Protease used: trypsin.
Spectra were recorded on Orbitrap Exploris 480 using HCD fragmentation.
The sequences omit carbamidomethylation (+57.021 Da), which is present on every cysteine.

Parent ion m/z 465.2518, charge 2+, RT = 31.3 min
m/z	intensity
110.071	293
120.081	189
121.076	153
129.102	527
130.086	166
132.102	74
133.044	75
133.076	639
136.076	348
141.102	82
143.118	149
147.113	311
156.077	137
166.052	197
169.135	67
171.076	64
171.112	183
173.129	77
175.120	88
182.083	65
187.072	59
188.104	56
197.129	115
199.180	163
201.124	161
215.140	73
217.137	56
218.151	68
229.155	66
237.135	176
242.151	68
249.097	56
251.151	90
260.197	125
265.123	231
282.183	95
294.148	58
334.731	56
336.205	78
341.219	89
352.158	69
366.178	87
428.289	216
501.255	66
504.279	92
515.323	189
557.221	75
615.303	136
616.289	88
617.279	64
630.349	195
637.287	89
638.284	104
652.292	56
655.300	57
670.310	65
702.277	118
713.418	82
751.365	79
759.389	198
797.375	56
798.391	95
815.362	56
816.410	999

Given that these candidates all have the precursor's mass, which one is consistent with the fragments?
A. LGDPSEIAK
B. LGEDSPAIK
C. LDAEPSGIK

Result: B, LGEDSPAIK. The counts of b and y ions that match are 5 for A, 9 for B and 6 for C.

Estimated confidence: 99%
Marked peaks: [(129.102, "y1-H2O"), (130.086, "y1-NH3"), (143.118, "a2"), (147.113, "y1"), (171.112, "b2"), (260.197, "y2"), (282.183, "int PAI"), (428.289, "y4"), (515.323, "y5"), (630.349, "y6"), (652.292, "b7-H2O"), (670.310, "b7"), (759.389, "y7"), (798.391, "y8-H2O"), (816.410, "y8")]